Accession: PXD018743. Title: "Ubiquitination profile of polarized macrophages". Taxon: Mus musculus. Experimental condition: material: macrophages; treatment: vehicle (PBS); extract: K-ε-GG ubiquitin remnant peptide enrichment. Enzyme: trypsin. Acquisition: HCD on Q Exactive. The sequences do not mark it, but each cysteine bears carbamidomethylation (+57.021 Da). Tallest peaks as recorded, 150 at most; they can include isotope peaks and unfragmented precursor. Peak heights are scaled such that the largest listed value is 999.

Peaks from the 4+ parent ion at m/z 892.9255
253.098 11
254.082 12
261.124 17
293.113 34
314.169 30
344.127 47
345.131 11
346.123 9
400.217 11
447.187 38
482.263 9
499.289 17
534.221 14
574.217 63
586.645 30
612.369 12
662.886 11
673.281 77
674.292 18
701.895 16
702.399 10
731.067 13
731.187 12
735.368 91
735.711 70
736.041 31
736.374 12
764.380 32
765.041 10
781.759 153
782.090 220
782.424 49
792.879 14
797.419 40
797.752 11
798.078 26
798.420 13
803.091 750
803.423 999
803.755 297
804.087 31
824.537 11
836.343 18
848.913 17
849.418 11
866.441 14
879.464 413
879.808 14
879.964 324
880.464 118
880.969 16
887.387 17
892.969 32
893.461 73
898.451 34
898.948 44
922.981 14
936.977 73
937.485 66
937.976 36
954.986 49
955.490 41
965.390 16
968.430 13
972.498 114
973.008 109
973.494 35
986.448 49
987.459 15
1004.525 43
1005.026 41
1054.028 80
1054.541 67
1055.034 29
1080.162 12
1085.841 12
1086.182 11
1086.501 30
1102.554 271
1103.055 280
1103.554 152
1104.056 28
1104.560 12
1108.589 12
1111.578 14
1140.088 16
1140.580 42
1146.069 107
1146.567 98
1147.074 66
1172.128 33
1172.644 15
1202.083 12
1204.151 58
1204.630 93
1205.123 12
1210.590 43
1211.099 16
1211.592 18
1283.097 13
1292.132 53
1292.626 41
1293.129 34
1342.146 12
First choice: EALPMDTEVYESPYADPEEIRPK(gg)EVYLDR
Confidence in the match: 0.90
Precursor mass error: +0.4 ppm; Cleavages seen: 11 of 28; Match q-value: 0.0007; Organism: Mus musculus; Observed mass: 3567.673 Da
Peak annotations:
261.124  int. PY
293.113  int. YE
314.169  b3
344.127  int. PMD
345.131  int. PMD M+1
346.123  int. DTE
447.187  int. PYAD
574.217  int. PMDTE
586.645  y13+++
673.281  int. PYADPE
701.895  y10++
702.399  y10++ M+1
735.368  y17+++
764.380  y18+++
879.464  y13++
879.964  y13++ M+1
880.464  y13++ M+2
880.969  y13++ M+3
887.387  b8
936.977  y14++
937.485  y14++ M+1
968.430  b9-H2O
972.498  y15++
973.008  y15++ M+1
986.448  b9
987.459  b9 M+1
1054.028  y16++
1085.841  y26+++
1086.182  y26+++ M+1
1102.554  y17++
1103.055  y17++ M+1
1103.554  y17++ M+2
1104.056  y17++ M+3
1146.069  y18++
1146.567  y18++ M+1
1147.074  y18++ M+2
1202.083  y19-NH3++
1210.590  y19++
1211.099  y19++ M+1
1211.592  y19++ M+2
1292.132  y20++
1292.626  y20++ M+1
1293.129  y20++ M+2